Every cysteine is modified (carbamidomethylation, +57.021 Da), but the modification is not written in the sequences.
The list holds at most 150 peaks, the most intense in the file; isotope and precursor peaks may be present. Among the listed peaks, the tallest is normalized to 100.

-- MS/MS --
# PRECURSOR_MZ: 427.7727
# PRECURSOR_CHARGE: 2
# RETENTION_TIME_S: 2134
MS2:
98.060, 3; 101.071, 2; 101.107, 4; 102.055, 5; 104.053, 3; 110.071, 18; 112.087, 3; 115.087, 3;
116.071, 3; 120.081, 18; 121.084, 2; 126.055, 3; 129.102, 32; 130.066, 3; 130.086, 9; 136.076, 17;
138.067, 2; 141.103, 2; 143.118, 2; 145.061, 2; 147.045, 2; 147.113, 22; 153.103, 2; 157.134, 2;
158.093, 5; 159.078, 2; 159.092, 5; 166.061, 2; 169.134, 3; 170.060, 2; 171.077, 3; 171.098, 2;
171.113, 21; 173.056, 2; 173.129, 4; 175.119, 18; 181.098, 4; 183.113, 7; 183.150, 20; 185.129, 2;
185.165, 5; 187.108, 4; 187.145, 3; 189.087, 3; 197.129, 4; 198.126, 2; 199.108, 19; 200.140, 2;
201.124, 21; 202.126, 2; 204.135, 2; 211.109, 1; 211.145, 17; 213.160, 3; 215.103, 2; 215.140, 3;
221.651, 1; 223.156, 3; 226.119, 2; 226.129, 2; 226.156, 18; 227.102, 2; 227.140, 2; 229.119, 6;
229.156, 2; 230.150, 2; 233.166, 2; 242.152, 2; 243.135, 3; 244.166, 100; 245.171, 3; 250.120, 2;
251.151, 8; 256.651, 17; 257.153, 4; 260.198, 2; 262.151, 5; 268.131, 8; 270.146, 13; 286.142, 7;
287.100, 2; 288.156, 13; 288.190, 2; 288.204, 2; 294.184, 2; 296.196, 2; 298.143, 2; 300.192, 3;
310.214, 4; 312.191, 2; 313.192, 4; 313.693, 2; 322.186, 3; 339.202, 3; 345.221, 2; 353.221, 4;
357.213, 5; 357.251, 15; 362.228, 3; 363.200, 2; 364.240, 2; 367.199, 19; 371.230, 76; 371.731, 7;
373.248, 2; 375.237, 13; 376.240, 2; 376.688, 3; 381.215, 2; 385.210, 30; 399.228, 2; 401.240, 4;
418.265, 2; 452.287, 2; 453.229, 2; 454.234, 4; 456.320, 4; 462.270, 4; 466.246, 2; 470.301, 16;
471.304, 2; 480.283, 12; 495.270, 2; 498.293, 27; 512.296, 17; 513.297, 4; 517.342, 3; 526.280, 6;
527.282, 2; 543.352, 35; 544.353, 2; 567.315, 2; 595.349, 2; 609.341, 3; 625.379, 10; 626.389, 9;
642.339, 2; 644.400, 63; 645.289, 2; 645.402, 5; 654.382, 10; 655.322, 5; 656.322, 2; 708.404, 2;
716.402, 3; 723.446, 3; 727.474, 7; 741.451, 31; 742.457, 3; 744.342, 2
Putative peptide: LPTSVLPK, secure
Modified residues: none; Molecular formula: C40H71N9O11; Precursor error: +4.1 ppm; Explained intensity: 61%; Bond coverage: 7 of 7; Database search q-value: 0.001; Observed mass: 853.531 Da
Interpreted peaks:
immonium K: 101.107
y1-H2O: 129.102
y1-NH3: 130.086
y1: 147.113
internal TS-H2O: 171.077
internal PT-CO: 171.113
internal PT-H2O: 181.098
a2: 183.150
internal VL-CO: 185.165
internal SV: 187.108
internal TS: 189.087
internal PT: 199.108
b2: 211.145
internal VL: 213.160
y2-H2O: 226.156
y2-NH3: 227.140
y2: 244.166
y2 isotope: 245.171
internal PTS-H2O: 268.131
internal TSV-H2O: 270.146
internal PTS: 286.142
internal TSV: 288.156
b3-H2O: 294.184
internal SVL: 300.192
internal VLP: 310.214
b3: 312.191
y3: 357.251
y7-H2O²⁺: 362.228
y7²⁺: 371.230
y7²⁺ isotope: 371.731
b4-H2O: 381.215
internal PTSV: 385.210
b4: 399.228
internal TSVL: 401.240
y4: 456.320
a5: 470.301
a5 isotope: 471.304
b5-H2O: 480.283
b5: 498.293
y5: 543.352
y5 isotope: 544.353
internal PTSVLP: 595.349
y6: 644.400
y6 isotope: 645.402
y7-H2O: 723.446
y7: 741.451
y7 isotope: 742.457

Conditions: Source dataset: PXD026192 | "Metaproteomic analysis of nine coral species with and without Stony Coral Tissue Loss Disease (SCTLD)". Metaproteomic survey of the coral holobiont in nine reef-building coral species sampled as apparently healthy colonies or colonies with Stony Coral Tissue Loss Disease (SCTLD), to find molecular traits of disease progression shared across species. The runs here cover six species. Sample conditions: organism: Colpophyllia natans; material: coral nubbin (tissue with skeleton). Digestion: trypsin. Recorded on Orbitrap Fusion Lumos.